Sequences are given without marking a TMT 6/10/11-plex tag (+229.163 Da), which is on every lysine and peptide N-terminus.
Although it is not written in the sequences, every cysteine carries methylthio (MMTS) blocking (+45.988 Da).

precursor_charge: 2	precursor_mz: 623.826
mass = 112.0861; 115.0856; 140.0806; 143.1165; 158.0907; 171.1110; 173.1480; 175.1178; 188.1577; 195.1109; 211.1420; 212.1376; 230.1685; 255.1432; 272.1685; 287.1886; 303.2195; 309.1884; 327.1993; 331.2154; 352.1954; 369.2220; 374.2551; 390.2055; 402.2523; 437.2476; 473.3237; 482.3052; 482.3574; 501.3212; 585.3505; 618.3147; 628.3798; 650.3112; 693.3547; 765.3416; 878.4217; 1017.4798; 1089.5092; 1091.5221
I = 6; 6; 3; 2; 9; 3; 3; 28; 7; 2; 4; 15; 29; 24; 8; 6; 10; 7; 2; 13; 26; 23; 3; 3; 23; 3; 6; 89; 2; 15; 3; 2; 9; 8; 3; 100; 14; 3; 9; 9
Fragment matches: 112.0861 imm(R-NH3); 143.1165 internal AV-CO; 158.0907 y1-NH3; 171.1110 internal AV; 175.1178 y1; 195.1109 internal PP; 211.1420 internal IP; 230.1685 intact tag; 255.1432 y2-NH3; 272.1685 y2; 303.2195 a1; 331.2154 b1; 352.1954 y3-NH3; 369.2220 y3; 374.2551 a2; 402.2523 b2; 473.3237 a3; 482.3052 y4; 501.3212 b3; 650.3112 b4; 765.3416 b5; 878.4217 b6
Proposed peptide: TAVCDIPPR
Probability correct: 99%
Mods: only the fixed ones | Elemental formula: C50[13C]4H92N13[15N]O15S2 | Intensity explained: 82% | Measured neutral mass: 1245.637 Da | Order not shown by the fragments: none

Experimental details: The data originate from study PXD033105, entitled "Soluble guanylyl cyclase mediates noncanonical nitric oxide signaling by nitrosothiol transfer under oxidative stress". Organisms in this study: Mus musculus and Rattus norvegicus. The study asks how soluble guanylyl cyclase (GC1) alpha subunit transfers nitrosothiols to other proteins (transnitrosation) under oxidative stress, including to oxidized thioredoxin 1 and RhoA. Cysteine S-nitrosation targets were identified by TMT-labelled quantitative proteomics with biotin-switch enrichment of modified peptides. The protease used was trypsin. Run on Q Exactive HF.